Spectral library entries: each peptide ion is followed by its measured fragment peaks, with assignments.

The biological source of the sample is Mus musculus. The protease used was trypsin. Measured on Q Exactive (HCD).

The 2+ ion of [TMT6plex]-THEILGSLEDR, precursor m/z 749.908
110.07; I=231 immonium H
112.09; I=77 immonium R-NH3
116.07; I=114
158.09; I=167 y1-NH3
158.13; I=59
175.12; I=999 y1
175.16; I=102
176.16; I=157
186.15; I=74
188.16; I=134
230.17; I=832 tag ion
245.18; I=128
249.10; I=65 internal HE-H2O
267.11; I=94 internal HE
273.12; I=81 y2-NH3
287.19; I=121
290.15; I=423 y2
299.16; I=136
303.22; I=186 a1
313.21; I=73
331.22; I=342 b1
341.71; I=86
355.71; I=80
362.18; I=103
376.28; I=132
440.28; I=102 a2
468.28; I=204 b2
475.27; I=124 b7-H2O²⁺
569.32; I=99 a3
597.32; I=545 b3
676.33; I=167 y6
710.40; I=228 b4
789.41; I=144 y7
823.48; I=102 b5
902.49; I=205 y8
1031.54; I=99 y9
1168.59; I=82 y10
1324.68; I=90 b10
1341.68; I=188
1342.68; I=211
Confidence: 0.99

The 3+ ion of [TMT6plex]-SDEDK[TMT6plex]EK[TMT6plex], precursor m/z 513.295
116.07; I=82
142.09; I=87
144.10; I=133
146.08; I=81
158.12; I=999
158.14; I=74
160.10; I=78
170.12; I=91
176.16; I=85
184.13; I=85
186.08; I=375
188.13; I=658
188.16; I=107
200.13; I=71
202.14; I=86
230.17; I=865 tag ion
317.17; I=73
317.20; I=81 b1
329.17; I=73
333.20; I=83
373.20; I=88
375.25; I=153
376.28; I=239 y1
431.79; I=493 y3²⁺
432.23; I=326 b2
489.31; I=78 y4²⁺
505.32; I=109 y2
553.83; I=152 y5²⁺
561.27; I=104 b3
590.81; I=123
654.86; I=165
676.30; I=388 b4
681.87; I=134
682.36; I=165
690.38; I=178
690.87; I=589
705.45; I=135
707.46; I=127
1223.62; I=146
1227.64; I=111
Confidence: 0.99

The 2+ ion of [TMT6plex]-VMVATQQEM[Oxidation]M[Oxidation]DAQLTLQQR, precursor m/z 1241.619
158.09; I=72 y1-NH3
173.15; I=41
175.12; I=145 y1
176.16; I=44
186.15; I=73
188.16; I=84
230.17; I=999 tag ion
240.10; I=66
301.24; I=391 a1
303.18; I=61 y2
328.25; I=40
329.24; I=823 b1
431.24; I=91 y3
432.29; I=82 a2
460.28; I=976 b2
531.35; I=193 a3
544.32; I=119 y4
559.35; I=511 b3
630.39; I=339 b4
645.37; I=133 y5
687.41; I=42
713.42; I=40 b5-H2O
731.43; I=125 b5
748.46; I=68
758.46; I=120 y6
841.48; I=49 b6-H2O
859.49; I=73 b6
883.50; I=65
896.02; I=63
896.52; I=106
957.55; I=370 y8
987.55; I=115 b7
1072.56; I=46
1116.60; I=104 b8
1155.61; I=57 y10-CH4SO
1169.62; I=46
1177.62; I=111
1238.65; I=98
1397.69; I=43
1795.89; I=43
Confidence: 0.99

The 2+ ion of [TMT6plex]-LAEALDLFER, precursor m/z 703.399
102.06; I=51 immonium E
112.09; I=69 immonium R-NH3
115.09; I=65
116.07; I=109
120.08; I=409 immonium F
136.06; I=59
136.08; I=97
158.09; I=105 y1-NH3
173.15; I=55
175.12; I=685 y1
176.16; I=60
186.15; I=62
188.16; I=101
201.09; I=59 internal AE
230.17; I=999 tag ion
233.16; I=69
249.12; I=49 internal FE-CO
269.12; I=65
277.12; I=86 internal FE
287.14; I=89 y2-NH3
304.16; I=53 y2
315.26; I=259 a1
343.25; I=405 b1
376.28; I=148
414.29; I=200 b2
434.20; I=89 y3-NH3
451.23; I=52 y3
515.34; I=72 a3
543.33; I=335 b3
564.31; I=749 y4
614.37; I=290 b4
727.45; I=115 b5
842.48; I=690 b6
863.46; I=117 y7
955.56; I=106 b7
1063.54; I=123 y9
1231.64; I=64
1248.66; I=120
1249.67; I=143
1250.67; I=155
Confidence: 0.99